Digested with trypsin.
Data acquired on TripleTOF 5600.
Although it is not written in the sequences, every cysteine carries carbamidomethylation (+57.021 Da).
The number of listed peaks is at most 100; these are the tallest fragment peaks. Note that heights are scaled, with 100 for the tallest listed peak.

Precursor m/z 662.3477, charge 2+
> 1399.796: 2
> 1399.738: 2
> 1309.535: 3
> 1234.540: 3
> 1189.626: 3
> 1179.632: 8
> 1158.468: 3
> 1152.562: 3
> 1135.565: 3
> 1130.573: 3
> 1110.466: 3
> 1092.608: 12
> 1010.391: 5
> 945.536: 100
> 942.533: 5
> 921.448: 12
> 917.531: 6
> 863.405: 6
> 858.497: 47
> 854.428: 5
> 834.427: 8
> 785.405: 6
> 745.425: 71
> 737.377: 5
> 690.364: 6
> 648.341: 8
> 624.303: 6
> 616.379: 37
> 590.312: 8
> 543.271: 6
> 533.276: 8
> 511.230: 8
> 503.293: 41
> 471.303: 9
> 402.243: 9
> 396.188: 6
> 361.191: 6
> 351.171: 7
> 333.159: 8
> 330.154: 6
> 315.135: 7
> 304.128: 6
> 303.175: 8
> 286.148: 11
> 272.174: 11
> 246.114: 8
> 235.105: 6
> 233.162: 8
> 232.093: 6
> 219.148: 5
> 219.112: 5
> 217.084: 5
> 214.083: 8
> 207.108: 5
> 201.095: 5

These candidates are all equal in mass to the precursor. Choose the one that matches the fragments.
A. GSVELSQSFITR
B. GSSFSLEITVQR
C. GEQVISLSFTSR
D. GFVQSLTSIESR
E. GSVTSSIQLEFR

GSSFSLEITVQR, labeled B. Ion types: b and y; matched: 2 for A, 11 for B, 1 for C, 0 for D and 2 for E.

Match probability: 0.99
Peak identities:
- 303.175: y2
- 402.243: y3
- 503.293: y4
- 616.379: y5
- 745.425: y6
- 858.497: y7
- 945.536: y8
- 1092.608: y9
- 1179.632: y10
- 590.312: y10 2+
- 232.093: b3
- 286.148: y2-NH3
- 214.083: b3-H2O
- 235.105: int(SF)